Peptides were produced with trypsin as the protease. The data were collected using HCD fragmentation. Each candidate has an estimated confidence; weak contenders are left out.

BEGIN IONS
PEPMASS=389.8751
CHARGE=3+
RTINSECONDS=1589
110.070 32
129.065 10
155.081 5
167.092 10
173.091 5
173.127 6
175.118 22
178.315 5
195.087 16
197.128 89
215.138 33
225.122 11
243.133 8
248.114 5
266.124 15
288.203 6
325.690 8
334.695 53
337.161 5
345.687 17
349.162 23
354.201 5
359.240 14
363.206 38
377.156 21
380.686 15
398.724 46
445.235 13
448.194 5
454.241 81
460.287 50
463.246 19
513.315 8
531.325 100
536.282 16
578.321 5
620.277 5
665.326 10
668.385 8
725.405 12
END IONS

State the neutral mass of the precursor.
1166.603 Da [(m/z − 1.00728) × 3].

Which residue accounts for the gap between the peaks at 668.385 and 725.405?
A residue mass of 57.021, that of glycine (G), matches the observed gap of 57.020.

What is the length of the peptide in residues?
Length: 11 residues.

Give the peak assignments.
{"y1 +R": 175.118, "y2 +L": 288.203, "y3 +A": 359.240, "y4 +T": 460.287, "y5 +A": 531.325, "y6 +H": 668.385, "y6++": 334.695, "y7 +G": 725.405, "y7++": 363.206, "y8++ +A": 398.724, "y9++ +E": 463.246, "b2 +EL": 243.133, "y5-H2O": 513.315, "y6-H2O++": 325.690, "y7-H2O++": 354.201, "y9-H2O++": 454.241, "b2-H2O": 225.122, "a2": 215.138, "int. AG": 129.065, "int. AT-H2O": 155.081, "int. GH-CO": 167.092, "int. AT": 173.091, "int. GH": 195.087, "int. AGH": 266.124, "int. AGHA": 337.161, "immonium H": 110.070}

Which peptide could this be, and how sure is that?
1) ELEAGHATALR	0.99

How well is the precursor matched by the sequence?
theoretical_mz=389.8754; error=-0.8 ppm.

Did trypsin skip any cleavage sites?
No site was missed.

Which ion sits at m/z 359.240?
Ion y3 is the peak at m/z 359.240: the last 3 residues (ALR), charge 1+.